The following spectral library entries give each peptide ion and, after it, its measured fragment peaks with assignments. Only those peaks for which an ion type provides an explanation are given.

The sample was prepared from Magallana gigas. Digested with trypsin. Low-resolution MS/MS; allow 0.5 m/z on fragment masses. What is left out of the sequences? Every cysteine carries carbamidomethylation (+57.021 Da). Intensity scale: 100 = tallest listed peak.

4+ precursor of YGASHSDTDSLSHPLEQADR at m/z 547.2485
  221.08,3 = b2
  414.88,10 = y7²⁺
  516.27,3 = b5
  526.88,13 = y9²⁺
  632.52,11 = y17³⁺
  656.27,36 = y18³⁺
  675.27,100 = y19³⁺
  684.52,10 = y12²⁺
  734.98,6 = y13²⁺
  828.38,4 = y7
Confidence: firm

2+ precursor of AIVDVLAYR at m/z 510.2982
  157.13,11 = a2 or y1-H2O
  185.08,19 = b2
  284.28,10 = b3
  338.25,29 = y2
  399.28,13 = b4
  409.25,42 = y3
  418.30,21 = y7²⁺
  498.27,51 = b5
  499.21,9 = b5+i
  501.39,47 = p-H2O²⁺
  522.26,54 = y4
  523.25,7 = y4+i
  611.41,33 = b6
  612.40,16 = b6+i
  621.36,14 = y5
  664.46,32 = b7-H2O
  665.37,6 = b7-H2O+i
  682.40,30 = b7
  683.40,5 = b7+i
  736.37,44 = y6
  737.36,7 = y6+i
  835.45,100 = y7
  836.44,21 = y7+i
  845.43,10 = b8
Confidence: firm

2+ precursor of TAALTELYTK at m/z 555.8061
  173.08,14 = b2
  244.19,22 = b3
  357.29,17 = b4
  377.76,7 = y6²⁺
  411.29,11 = y3
  458.35,11 = b5
  469.87,9 = y8²⁺
  505.54,10 = y9²⁺
  546.64,100 = p-H2O²⁺
  653.40,22 = y5
  654.36,8 = y5+i
  700.50,11 = b7
  754.43,97 = y6
  755.39,20 = y6+i
  867.51,26 = y7
  868.50,9 = y7+i
  938.52,64 = y8
  939.48,23 = y8+i
Confidence: firm